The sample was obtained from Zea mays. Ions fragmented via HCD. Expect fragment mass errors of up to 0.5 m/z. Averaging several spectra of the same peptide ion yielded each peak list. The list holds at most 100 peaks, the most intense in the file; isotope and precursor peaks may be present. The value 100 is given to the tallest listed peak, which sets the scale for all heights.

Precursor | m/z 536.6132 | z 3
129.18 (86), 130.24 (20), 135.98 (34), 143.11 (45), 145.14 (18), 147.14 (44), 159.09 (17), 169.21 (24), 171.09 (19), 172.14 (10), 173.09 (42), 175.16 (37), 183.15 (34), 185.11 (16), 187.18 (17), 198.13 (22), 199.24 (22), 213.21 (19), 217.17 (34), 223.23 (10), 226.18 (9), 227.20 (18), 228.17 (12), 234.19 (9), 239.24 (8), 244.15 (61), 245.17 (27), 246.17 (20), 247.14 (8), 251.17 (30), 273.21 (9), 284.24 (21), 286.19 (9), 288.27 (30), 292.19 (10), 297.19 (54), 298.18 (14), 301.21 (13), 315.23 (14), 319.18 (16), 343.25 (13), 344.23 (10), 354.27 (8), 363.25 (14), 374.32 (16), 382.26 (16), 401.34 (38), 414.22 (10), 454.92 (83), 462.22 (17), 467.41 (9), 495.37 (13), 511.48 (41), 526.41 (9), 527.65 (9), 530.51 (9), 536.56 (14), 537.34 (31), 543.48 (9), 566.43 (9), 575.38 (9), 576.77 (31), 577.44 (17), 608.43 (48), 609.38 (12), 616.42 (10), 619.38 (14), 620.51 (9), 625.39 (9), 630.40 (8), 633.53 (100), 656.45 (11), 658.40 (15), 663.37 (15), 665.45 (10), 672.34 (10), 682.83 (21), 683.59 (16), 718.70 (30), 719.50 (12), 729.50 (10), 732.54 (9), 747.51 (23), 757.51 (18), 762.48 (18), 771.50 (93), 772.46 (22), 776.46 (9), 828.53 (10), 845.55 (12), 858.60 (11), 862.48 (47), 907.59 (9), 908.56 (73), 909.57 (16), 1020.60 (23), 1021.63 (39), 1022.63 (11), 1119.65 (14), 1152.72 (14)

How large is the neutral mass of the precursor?
The expression (m/z − 1.00728) × 3 evaluates to 1606.818 Da.

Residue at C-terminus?
Lysine (K)

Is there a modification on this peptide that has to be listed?
No reportable modification.

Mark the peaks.
147.14 = y1 +K | 374.32 = y4 +GAV | 608.43 = y6 +AY | 771.50 = y7 +Y | 908.56 = y8 +H | 454.92 = y8^2+ | 1021.63 = y9 +L | 511.48 = y9^2+ | 1152.72 = y10 +M | 576.77 = y10^2+ | 633.53 = y11^2+ +L | 718.70 = y13^2+ +AV | 173.09 = b2 +GD | 244.15 = b3 +A | 343.25 = b4 +V | 129.18 = y1-H2O | 226.18 = b3-H2O | 145.14 = a2 | 315.23 = a4 | 135.98 = imm. Y | 609.38 = y6 M+1 | 772.46 = y7 M+1 | 909.57 = y8 M+1 | 1022.63 = y9 M+1

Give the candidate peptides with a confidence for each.
GDAVLMLHYAYGAVK (prob. 99%)

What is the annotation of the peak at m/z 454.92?
Ion y8^2+ is the peak at m/z 454.92: the last 8 residues (HYAYGAVK), charge 2+.